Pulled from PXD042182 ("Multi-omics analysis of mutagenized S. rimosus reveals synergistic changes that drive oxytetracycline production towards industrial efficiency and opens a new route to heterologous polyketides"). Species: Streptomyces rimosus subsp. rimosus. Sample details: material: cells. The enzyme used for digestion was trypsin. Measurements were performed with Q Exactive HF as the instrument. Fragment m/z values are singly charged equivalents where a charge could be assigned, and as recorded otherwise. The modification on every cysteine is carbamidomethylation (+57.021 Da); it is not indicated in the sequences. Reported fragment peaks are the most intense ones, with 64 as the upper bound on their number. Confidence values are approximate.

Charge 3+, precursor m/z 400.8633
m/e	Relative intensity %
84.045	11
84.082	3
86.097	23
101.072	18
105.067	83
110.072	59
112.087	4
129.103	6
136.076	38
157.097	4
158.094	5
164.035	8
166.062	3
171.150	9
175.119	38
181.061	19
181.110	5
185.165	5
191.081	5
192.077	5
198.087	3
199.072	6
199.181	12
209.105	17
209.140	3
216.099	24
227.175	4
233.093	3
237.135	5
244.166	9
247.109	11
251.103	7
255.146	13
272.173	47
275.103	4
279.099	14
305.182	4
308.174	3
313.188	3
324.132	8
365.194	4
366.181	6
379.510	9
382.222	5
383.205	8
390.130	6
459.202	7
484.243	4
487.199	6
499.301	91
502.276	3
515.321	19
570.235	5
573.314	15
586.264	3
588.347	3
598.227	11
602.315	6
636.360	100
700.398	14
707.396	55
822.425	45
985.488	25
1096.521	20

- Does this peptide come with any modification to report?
  None to report.

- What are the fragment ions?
  636.360 y5; 499.301 y4; 110.072 H immonium; 707.396 y6; 272.173 y2; 822.425 y7; 136.076 Y immonium; 175.119 y1; 985.488 y8; 216.099 b2; 1096.521 y9-NH3; 101.072 Q immonium; 209.105 int. AH; 279.099 int. YD; 255.146 y2-NH3; 84.045 Q-NH3 immonium; 383.205 y3-NH3; 324.132 int. DAH; 251.103 int. YD-CO; 199.072 b2-NH3; 487.199 int. YDAH; 382.222 y3-H2O; 181.110 int. AH-CO; 237.135 int. HV; 158.094 y1-NH3; 484.243 y8-H2O^2; 112.087 R-NH3 immonium; 365.194 int. HVQ; 209.140 int. HV-CO; 198.087 b2-H2O; 308.174 int. AHV

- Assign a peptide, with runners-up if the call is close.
  SQYDAHVQPR
Reliability: almost certain, 99%

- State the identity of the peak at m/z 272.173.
  Ion y2 is the peak at m/z 272.173: the last 2 residues (PR), charge 1+.

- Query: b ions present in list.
  b2.